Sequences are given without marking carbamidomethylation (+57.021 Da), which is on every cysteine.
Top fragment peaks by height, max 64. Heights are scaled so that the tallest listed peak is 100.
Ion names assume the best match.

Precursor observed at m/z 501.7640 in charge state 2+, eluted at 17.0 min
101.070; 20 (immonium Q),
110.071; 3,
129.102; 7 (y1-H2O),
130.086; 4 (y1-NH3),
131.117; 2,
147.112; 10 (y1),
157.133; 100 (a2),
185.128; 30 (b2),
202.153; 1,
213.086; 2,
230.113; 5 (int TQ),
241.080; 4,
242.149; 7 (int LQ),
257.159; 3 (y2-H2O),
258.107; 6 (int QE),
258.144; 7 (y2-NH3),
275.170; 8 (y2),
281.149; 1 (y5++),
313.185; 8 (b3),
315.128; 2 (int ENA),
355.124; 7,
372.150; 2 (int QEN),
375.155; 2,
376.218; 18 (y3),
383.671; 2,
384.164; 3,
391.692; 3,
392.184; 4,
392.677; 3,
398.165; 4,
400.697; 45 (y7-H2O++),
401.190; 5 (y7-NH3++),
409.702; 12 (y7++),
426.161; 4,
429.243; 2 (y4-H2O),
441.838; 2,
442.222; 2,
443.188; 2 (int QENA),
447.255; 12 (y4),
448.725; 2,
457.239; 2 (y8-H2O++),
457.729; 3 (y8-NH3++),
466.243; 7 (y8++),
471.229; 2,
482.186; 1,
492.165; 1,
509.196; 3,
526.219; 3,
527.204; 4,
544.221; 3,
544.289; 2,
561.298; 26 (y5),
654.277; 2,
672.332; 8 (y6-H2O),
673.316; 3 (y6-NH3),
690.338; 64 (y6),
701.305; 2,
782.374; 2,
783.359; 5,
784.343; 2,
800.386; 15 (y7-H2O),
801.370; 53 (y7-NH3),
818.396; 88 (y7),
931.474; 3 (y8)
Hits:
  ALQENATQK, probability 0.99
Mods: none
Chemical formula: C41H71N13O16
Intensity explained: 88%
Bond coverage: 8 of 8
From protein: General vesicular transport factor p115 (USO1, O60763)
Order taken from the database: none

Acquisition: Sampled organism(s): Homo sapiens. Peptides were fragmented with HCD.